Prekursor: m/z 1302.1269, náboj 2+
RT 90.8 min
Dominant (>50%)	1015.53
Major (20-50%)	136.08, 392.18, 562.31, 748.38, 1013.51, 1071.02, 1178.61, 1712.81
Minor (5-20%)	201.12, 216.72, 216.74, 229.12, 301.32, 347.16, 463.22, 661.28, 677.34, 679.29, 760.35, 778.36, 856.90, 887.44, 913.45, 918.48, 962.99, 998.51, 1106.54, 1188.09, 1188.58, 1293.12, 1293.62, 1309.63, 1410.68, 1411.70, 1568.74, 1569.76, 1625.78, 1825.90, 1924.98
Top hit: DLYAN(+0.98)TVLSGGTTMYPGIADRMQK, 50%; alternatively DLYAN(+0.98)TVLSGGTTMYPGLADRMQK, 50%
Mass alone cannot separate the I and L versions.
Observed mass: 2602.239 Da
Assignments under the best match: 136.08: imm. Y, 201.12: a2, 229.12: b2, 392.18: b3, 463.22: b4, 562.31: y4, 661.28: b6-18, 677.34: y5, 679.29: b6, 748.38: y6, 760.35: b7-18, 778.36: b7, 856.90: y16^2+, 913.45: y17^2+, 918.48: y8, 962.99: y18^2+, 998.51: y9-17, 1013.51: y19^2+, 1015.53: y9, 1071.02: y20^2+, 1106.54: y21^2+, 1178.61: y10, 1188.09: y22^2+, 1293.12: p-18^2+, 1293.62: p-17^2+, 1309.63: y11, 1410.68: y12, 1568.74: y14, 1625.78: y15, 1712.81: y16, 1825.90: y17, 1924.98: y18

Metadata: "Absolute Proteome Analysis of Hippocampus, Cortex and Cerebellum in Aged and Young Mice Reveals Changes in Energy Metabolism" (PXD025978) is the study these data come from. organism=Mus musculus. Peptides were generated by digestion with trypsin. Instrument: Q Exactive HF; fragmentation: HCD.